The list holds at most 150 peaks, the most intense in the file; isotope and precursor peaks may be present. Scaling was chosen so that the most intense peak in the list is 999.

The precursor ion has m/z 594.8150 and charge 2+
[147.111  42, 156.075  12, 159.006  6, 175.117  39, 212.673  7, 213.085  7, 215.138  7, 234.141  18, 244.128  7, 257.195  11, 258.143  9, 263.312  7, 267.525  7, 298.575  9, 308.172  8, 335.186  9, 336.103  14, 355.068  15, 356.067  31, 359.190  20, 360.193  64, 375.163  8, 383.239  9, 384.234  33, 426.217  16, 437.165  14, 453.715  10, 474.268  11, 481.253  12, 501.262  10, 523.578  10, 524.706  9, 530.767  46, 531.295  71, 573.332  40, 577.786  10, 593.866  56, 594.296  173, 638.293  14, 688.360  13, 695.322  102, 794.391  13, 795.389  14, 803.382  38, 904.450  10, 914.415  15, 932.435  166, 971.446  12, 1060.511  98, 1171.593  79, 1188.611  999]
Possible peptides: {"KKEDDVGIER": "very strong"}
Molecular formula: C49H85N15O19
Calculated mass: 1187.6146 Da
Precursor error: +0.7 ppm
Explained intensity: 61%
Cleavages seen: 7 of 9
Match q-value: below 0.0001
Protein's organism: Homo sapiens
Order not shown by the fragments: G7-E9
Peaks accounted for:
y1: 175.117
b2: 257.195
y4: 474.268
b4: 501.262
y9²⁺: 530.767
y5: 573.332
y6: 688.360
y7: 803.382
y8-H2O: 914.415
y8: 932.435
y9: 1060.511
parent: 1188.611

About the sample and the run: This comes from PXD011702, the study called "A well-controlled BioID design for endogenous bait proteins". The sample comes from Homo sapiens. Experimental condition: strain: HCT116; material: cells; treatment: doxorubicin and biotin; dose: doxorubicin 1 µM; biotin 50 µM; time: 24 h; medium: McCoy's 5A with dialyzed FBS; extract: streptavidin enrichment of biotinylated proteins. Proteins were proteolysed with trypsin. Spectrometer: Q Exactive. The software merged each recognised isotope cluster into one peak at charge 1.